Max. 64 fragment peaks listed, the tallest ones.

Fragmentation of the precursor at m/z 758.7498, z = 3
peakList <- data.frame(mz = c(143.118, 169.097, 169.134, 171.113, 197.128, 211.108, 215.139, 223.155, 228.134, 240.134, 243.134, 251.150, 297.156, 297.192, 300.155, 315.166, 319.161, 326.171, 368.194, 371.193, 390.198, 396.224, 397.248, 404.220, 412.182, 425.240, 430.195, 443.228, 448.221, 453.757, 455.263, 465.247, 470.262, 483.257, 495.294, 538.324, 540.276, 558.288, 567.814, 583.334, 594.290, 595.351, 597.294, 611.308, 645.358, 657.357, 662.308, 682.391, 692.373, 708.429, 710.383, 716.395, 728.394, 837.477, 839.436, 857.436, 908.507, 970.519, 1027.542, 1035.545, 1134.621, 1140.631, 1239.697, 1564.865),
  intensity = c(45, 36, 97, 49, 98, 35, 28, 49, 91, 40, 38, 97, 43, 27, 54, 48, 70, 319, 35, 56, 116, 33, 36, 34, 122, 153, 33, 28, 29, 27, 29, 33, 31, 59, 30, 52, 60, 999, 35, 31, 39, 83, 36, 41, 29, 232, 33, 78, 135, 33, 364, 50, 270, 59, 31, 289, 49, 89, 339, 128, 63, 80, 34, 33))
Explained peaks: 319.161 is y3 +GDK | 390.198 is y4 +A | 558.288 is y6 +PA | 657.357 is y7 +V | 728.394 is y8 +A | 857.436 is y9 +E | 970.519 is y10 +L | 1027.542 is y11 +G | 1140.631 is y12 +L | 1239.697 is y13 +V | 1564.865 is y16 +PVE | 228.134 is b2 +VQ | 315.166 is b3 +S | 443.228 is b5 +AG | 540.276 is b6 +P | 597.294 is b7 +G | 710.383 is b8 +I | 1035.545 is b11 +PVE | 1134.621 is b12 +V | 839.436 is y9-H2O | 211.108 is b2-NH3 | 297.156 is b3-H2O | 368.194 is b4-H2O | 692.373 is b8-H2O | 682.391 is a8 | 143.118 is int GI-CO | 169.097 is int PA | 169.134 is int PV-CO | 171.113 is int GI | 197.128 is int PV | 215.139 is int LE-CO | 240.134 is int PAA | 243.134 is int LE | 300.155 is int GLE | 326.171 is int PVE | 371.193 is int GLEA | 412.182 is int PAAGD | 425.240 is int PVEV | 538.324 is int PVEVL
Interpretation: VQSAGPGIPVEVLGLEAVPAAGDK, probability 99%
Modifications: none
Molecular formula: C101H168N26O33
Theoretical neutral mass: 2273.2267 Da
Precursor mass error: +0.4 ppm
Cleavages seen: 16 of 23
Source protein: Translation initiation factor IF-2 (infB, Q6MMS6)
Organism: Bdellovibrio bacteriovorus
Precursor neutral mass: 2273.228 Da
Order taken from the database: V1-Q2, A4-G5, P9-E11, P19-A20, G22-K24

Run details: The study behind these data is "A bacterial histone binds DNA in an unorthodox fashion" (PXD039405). Sample conditions: organism: Bdellovibrio bacteriovorus; material: cells; extract: whole cell extract; method: Q Exactive, HCD, 120 min gradient. The digest was prepared with trypsin. Fragmentation method: HCD.